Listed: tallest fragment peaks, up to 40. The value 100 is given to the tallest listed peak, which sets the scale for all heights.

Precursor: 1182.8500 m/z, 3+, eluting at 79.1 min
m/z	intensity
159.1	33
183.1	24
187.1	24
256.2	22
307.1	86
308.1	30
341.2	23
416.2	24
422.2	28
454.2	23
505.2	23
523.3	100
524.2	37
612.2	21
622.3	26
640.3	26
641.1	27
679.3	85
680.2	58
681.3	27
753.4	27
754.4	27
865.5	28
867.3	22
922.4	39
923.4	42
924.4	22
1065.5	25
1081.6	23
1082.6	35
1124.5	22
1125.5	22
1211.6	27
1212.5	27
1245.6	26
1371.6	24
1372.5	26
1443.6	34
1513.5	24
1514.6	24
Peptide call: GEGPIWLDNVYC(cam)TGGEATLAAC(cam)SSN(deam)GWGVTDC(cam)K (confidence 0.98)
Bond coverage: 17 of 32
Ions assigned:
523.3,y4
307.1,y2
679.3,y6
922.4,y8
524.2,y4 M+1
159.1,Imm-W
422.2,y3
865.5,y7
1211.6,y11
753.4,b7
640.3,b6
622.3,y5
1514.6,y14 M+1
1371.6,y12
1513.5,y14
187.1,b2
1081.6,b10
505.2,y4-H2O
341.2,b4
454.2,b5
1124.5,y10
612.2,a6

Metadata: Proteolysis: trypsin. Peptides were fragmented with HCD. Low-resolution MS/MS; allow 0.5 m/z on fragment masses.